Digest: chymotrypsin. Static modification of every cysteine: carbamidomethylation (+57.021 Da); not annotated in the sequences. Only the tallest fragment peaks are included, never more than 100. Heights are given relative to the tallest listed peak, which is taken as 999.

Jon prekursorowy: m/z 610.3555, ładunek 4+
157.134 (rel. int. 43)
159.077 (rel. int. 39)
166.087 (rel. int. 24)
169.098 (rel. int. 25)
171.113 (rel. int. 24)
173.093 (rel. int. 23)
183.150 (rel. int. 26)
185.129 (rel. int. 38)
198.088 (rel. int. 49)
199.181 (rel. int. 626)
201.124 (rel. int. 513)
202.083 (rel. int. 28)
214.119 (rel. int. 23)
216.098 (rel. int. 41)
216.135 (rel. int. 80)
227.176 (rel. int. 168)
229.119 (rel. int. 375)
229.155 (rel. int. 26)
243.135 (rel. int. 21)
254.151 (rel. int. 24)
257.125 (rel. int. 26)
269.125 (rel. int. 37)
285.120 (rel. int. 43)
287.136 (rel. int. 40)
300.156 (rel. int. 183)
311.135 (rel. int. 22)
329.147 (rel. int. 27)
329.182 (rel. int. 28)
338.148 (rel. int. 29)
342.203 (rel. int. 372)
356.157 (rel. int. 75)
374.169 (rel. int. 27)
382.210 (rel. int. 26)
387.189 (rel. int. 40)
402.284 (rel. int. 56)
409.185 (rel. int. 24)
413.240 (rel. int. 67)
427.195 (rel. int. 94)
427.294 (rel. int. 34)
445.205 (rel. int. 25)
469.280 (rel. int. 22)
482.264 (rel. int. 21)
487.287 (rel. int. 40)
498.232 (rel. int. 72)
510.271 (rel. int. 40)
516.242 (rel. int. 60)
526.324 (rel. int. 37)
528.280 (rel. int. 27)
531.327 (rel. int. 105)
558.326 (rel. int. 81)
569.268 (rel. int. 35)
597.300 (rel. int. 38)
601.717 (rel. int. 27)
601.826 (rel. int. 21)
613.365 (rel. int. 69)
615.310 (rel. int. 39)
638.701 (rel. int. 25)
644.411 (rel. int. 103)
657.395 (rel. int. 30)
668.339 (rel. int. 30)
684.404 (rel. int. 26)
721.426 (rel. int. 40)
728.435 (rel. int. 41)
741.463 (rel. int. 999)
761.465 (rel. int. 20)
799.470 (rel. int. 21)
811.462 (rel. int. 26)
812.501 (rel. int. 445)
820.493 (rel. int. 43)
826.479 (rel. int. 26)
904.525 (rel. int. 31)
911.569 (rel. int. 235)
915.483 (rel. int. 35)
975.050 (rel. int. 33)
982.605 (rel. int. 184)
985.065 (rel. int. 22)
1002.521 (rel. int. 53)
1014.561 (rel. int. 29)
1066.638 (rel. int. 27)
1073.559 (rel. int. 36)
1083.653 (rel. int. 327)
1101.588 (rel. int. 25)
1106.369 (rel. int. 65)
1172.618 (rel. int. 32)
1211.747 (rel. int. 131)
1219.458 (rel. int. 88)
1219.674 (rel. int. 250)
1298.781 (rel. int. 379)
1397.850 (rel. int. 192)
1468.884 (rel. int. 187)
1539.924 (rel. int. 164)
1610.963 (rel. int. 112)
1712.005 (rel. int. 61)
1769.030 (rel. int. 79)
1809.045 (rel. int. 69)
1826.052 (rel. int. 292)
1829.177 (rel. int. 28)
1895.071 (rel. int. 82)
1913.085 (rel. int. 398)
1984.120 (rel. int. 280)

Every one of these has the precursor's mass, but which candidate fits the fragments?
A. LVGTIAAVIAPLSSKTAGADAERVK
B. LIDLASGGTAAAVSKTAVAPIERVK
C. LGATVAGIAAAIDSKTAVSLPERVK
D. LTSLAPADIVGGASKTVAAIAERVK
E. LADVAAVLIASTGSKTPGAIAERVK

B (LIDLASGGTAAAVSKTAVAPIERVK). Ion matches (b and y): 2 for A, 22 for B, 4 for C, 2 for D and 5 for E.

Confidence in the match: 0.99
What each peak is: 402.284 = y3, 531.327 = y4, 644.411 = y5, 741.463 = y6, 812.501 = y7, 911.569 = y8, 982.605 = y9, 1083.653 = y10, 1211.747 = y11, 1298.781 = y12, 1397.850 = y13, 1468.884 = y14, 1539.924 = y15, 1610.963 = y16, 1712.005 = y17, 1769.030 = y18, 1826.052 = y19, 1913.085 = y20, 1984.120 = y21, 227.176 = b2, 342.203 = b3, 526.324 = b5, 229.155 = y2-NH3, 761.465 = y15-H2O²⁺, 904.525 = y19-H2O²⁺, 1895.071 = y20-H2O, 199.181 = a2, 157.134 = internal LA-CO, 159.077 = internal AS, 169.098 = internal AP, 171.113 = internal AV, 173.093 = internal TA, 185.129 = internal LA, 198.088 = internal ASG-H2O, 201.124 = internal ID-CO, 202.083 = internal SGG, 214.119 = internal AAA, 216.098 = internal ASG, 216.135 = internal SK, 229.119 = internal ID, 243.135 = internal IE, 287.136 = internal GGTA, 300.156 = internal DLA, 329.182 = internal LASG, 387.189 = internal DLAS, 413.240 = internal IDLA